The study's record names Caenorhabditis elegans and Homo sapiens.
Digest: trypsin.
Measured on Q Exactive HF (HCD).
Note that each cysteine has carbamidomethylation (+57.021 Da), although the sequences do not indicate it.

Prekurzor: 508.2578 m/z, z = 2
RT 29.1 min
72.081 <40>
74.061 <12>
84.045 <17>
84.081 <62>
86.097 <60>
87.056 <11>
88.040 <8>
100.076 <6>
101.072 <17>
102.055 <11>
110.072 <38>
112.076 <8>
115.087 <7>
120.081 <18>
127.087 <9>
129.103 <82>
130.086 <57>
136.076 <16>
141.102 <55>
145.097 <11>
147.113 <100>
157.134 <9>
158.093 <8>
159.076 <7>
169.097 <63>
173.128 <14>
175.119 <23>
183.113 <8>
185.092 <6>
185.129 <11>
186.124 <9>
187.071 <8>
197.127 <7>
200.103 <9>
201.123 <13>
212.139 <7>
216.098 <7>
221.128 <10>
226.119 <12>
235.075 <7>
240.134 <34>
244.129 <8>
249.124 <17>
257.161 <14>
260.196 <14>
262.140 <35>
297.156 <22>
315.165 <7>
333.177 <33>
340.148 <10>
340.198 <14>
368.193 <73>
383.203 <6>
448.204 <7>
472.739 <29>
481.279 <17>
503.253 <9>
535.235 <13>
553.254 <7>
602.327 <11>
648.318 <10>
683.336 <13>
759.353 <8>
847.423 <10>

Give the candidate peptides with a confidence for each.
(-17.03)-QKQLSDGEK
Match confidence: 0.99

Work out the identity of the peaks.
y1 (147.113), y1-H2O (129.103), b3 (368.193), imm K-NH3 (84.081), imm L/I (86.097), y1-NH3 (130.086), b2 (240.134), y3 (333.177), b4 (481.279), imm Q (101.072), a1 (84.045), a3 (340.198), b6 (683.336), y5 (535.235), imm E (102.055), y6 (648.318), imm D (88.040), y7-NH3 (759.353), a2 (212.139), y3-H2O (315.165), y4 (448.204)

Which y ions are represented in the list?
y1, y3, y4, y5 and y6.

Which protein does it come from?
Neuronal acetylcholine receptor subunit beta-3 (CHRNB3, Q05901, Homo sapiens), residues 378 to 386.

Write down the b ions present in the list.
b2, b3, b4 and b6.